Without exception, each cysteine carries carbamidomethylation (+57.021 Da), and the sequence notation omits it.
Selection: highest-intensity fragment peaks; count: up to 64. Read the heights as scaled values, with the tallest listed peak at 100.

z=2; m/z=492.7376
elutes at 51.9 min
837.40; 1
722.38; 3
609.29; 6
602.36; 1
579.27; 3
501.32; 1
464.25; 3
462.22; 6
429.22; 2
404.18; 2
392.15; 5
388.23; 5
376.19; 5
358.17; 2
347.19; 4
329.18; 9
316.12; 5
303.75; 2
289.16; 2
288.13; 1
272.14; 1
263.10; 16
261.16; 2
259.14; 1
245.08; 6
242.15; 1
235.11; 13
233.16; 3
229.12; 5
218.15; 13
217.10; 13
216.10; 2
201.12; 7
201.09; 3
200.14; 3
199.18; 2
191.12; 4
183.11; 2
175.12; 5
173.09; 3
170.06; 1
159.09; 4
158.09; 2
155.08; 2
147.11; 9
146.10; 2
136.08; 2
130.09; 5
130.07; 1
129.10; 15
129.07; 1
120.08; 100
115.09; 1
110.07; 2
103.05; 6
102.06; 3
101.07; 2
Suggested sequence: FDLFDEAK (99%)
Chemical formula: C46H65N9O15
Calculated mass: 983.4600 Da
Share of listed intensity explained: 75%
Bonds covered: 7 of 7
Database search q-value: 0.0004
Protein: Odorant-binding protein 44a, isoform A (Obp44a, Q7K084)
Position in protein: 72-79
Residues the ladder does not order: none
What each peak is: y(1) +K = 147.11, y(2) +A = 218.15, y(3) +E = 347.19, y(4) +D = 462.22, y(5) +F = 609.29, y(6) +L = 722.38, y(7) +D = 837.40, b(2) +FD = 263.10, b(3) +L = 376.19, y(1)-H2O = 129.10, y(1)-NH3 = 130.09, y(2)-H2O = 200.14, y(2)-NH3 = 201.12, y(3)-H2O = 329.18, b(3)-H2O = 358.17, a(2) = 235.11, internal EA-CO = 173.09, internal EA = 201.09, internal DL = 229.12, internal LF-CO = 233.16, internal DE = 245.08, internal LF = 261.16, internal FDE = 392.15, Imm-E = 102.06, Imm-F = 120.08

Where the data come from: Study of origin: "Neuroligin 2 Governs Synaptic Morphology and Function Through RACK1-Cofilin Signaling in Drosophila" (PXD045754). Source species: Drosophila melanogaster. Sample conditions: extract: affinity pull-down. Digested with trypsin. Peptides were fragmented with HCD and the spectra were recorded on Q Exactive.